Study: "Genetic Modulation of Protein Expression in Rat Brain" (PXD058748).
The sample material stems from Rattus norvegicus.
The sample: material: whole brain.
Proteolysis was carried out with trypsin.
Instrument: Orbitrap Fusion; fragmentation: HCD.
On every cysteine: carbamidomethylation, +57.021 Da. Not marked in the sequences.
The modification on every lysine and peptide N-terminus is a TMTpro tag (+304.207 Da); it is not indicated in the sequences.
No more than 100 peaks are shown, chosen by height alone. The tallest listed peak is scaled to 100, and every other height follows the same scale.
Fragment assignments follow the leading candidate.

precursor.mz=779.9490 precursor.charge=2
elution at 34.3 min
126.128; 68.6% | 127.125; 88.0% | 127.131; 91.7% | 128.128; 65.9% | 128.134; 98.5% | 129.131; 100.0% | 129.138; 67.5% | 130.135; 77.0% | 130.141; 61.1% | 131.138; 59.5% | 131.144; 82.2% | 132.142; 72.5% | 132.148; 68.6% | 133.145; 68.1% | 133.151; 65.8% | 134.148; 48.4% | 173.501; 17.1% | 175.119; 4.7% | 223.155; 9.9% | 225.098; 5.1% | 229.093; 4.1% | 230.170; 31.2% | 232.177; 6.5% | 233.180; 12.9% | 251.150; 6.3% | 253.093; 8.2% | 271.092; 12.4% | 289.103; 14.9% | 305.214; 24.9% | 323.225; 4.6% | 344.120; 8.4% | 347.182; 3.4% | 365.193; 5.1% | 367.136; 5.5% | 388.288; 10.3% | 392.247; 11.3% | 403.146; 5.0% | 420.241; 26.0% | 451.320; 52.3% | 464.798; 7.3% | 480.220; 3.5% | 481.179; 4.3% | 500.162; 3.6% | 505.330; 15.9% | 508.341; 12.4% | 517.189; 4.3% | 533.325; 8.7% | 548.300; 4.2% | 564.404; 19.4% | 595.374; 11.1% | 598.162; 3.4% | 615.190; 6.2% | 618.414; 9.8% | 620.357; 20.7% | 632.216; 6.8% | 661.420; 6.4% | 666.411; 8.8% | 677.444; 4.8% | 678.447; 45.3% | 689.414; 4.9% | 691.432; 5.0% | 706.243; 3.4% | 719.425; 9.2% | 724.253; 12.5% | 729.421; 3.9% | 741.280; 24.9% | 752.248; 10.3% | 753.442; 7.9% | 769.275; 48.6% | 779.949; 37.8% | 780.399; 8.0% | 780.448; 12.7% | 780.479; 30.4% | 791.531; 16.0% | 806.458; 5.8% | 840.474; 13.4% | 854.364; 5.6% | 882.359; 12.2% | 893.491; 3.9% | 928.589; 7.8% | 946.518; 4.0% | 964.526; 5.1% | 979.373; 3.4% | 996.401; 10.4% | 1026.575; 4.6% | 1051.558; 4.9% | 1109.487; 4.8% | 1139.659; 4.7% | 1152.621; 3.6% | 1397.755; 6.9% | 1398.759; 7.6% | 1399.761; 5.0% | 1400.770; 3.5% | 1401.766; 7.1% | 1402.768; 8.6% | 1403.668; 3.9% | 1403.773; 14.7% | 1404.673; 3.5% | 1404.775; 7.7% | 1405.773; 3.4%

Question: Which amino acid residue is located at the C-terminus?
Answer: Lysine [K].

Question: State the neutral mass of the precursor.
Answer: (m/z − 1.00728) × 2 = 1557.883 Da.

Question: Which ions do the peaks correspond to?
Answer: 451.320: y1 +K | 508.341: y2 +G | 595.374: y3 +S | 666.411: y4 +A | 753.442: y5 +S | 840.474: y6 +S | 1026.575: y8 +SV | 1139.659: y9 +L | 420.241: b1 +D | 533.325: b2 +L | 620.357: b3 +S | 719.425: b4 +V | 806.458: b5 +S | 893.491: b6 +S | 964.526: b7 +A | 1051.558: b8 +S | 946.518: b7-H2O | 392.247: a1 | 505.330: a2 | 691.432: a4 | 779.949: p²⁺ | 305.214: intact tag | 126.128: reporter ion | 127.125: reporter ion | 127.131: reporter ion | 128.128: reporter ion | 128.134: reporter ion | 129.131: reporter ion | 129.138: reporter ion | 130.135: reporter ion | 130.141: reporter ion | 131.138: reporter ion | 131.144: reporter ion | 132.142: reporter ion | 132.148: reporter ion | 133.145: reporter ion | 133.151: reporter ion | 134.148: reporter ion | 780.448: p²⁺ isotope

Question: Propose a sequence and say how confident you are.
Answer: DLSVSSASGK
Conf.: 99%

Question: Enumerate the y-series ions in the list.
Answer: y1, y2, y3, y4, y5, y6, y8 and y9.

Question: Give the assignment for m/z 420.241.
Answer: m/z 420.241, ion b1, the first residue (D), charge 1+.